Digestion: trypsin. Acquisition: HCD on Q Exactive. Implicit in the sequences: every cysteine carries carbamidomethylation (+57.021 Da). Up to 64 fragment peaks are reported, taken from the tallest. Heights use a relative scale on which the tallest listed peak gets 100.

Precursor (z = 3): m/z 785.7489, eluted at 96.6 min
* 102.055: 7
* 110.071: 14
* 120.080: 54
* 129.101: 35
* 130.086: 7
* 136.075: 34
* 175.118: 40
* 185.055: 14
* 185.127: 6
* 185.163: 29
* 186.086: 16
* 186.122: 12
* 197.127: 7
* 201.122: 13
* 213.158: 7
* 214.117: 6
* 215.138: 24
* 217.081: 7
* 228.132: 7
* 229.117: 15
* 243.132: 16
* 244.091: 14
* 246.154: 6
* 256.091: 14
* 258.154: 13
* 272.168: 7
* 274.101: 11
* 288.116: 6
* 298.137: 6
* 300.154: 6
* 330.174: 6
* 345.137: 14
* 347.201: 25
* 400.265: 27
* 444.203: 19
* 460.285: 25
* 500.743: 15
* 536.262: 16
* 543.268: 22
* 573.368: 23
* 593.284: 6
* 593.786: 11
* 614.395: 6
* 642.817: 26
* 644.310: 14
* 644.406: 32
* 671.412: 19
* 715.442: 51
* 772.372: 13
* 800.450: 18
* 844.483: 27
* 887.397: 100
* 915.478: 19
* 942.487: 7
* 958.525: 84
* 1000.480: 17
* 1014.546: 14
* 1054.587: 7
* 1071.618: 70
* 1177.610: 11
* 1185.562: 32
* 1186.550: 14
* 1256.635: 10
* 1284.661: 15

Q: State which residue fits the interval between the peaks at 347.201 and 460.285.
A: Gap of 113.084 observed, consistent with residue mass 113.084 for leucine or isoleucine (L/I).

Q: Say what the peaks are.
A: 175.118 -> y1 +R, 246.154 -> y2 +A, 347.201 -> y3 +T, 460.285 -> y4 +L, 573.368 -> y5 +L, 644.406 -> y6 +A, 715.442 -> y7 +A, 844.483 -> y8 +E, 958.525 -> y9 +N, 1071.618 -> y10 +L, 258.154 -> b2 +RT, 543.268 -> b5 +PGM, 644.310 -> b6 +T, 772.372 -> b8 +GA, 887.397 -> b9 +D, 444.203 -> b9^2, 1000.480 -> b10 +L, 500.743 -> b10^2, 536.262 -> b11^2 +A, 1185.562 -> b12 +N, 593.284 -> b12^2, 642.817 -> b13^2 +V, 330.174 -> y3-NH3, 1054.587 -> y10-NH3, 185.127 -> LA internal, 185.163 -> VL-CO internal, 186.086 -> AN internal, 186.122 -> NV-CO internal, 197.127 -> LT-H2O internal, 201.122 -> DL-CO internal, 213.158 -> VL internal, 214.117 -> NV internal, 215.138 -> LT internal, 228.132 -> LN internal, 229.117 -> DL internal, 244.091 -> NE internal, 300.154 -> ADL internal, 345.137 -> TGAD internal, 102.055 -> imm(E)

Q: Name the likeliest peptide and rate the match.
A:
1) RTPGMTGADLANVLNEAALLTAR, probability 99%